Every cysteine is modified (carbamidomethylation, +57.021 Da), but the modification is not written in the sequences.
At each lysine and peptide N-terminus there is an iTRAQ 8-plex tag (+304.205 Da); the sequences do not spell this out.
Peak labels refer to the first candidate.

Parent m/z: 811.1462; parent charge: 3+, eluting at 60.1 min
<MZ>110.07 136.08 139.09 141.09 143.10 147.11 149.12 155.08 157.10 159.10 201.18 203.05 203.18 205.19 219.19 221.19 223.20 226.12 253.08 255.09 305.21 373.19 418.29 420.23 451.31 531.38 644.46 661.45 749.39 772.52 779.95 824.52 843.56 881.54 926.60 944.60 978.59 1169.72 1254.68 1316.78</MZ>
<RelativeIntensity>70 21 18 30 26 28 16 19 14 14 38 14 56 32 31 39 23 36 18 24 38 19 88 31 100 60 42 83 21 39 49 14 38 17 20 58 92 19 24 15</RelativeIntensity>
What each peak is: 451.31 y1 +K | 661.45 y3 +PL | 824.52 y4 +Y | 881.54 y5 +G | 978.59 y6 +P | 418.29 b1 +L | 531.38 b2 +L | 644.46 b3 +L | 772.52 b4 +Q | 843.56 b5 +A | 944.60 b6 +T | 1169.72 b8 +PQ | 1316.78 b9 +F | 926.60 b6-H2O | 155.08 PG internal | 226.12 PQ internal | 373.19 PQF internal | 110.07 H immonium | 136.08 Y immonium
Proposed sequence: LLLQATPQFHPGYPLK
P(correct): 0.99
Mods: only the fixed ones
Calculated monoisotopic mass: 2430.4249 Da
Share of listed intensity explained: 59%
Residues the ladder does not order: P7-Q8, P14-L15

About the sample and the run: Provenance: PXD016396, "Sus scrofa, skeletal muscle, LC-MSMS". Sample species: Sus scrofa domesticus. Experimental condition: run type: fraction series; strain: Duroc x Landrace x Large White crossbred; material: longissimus dorsi skeletal muscle; multiplexed diets: control (1.31% lysine), lysine deficiency (0.83% lysine), lysine rescue, pooled reference; fraction: 14. Proteolytic enzyme: trypsin. Which instrument and fragmentation? Orbitrap Fusion and HCD.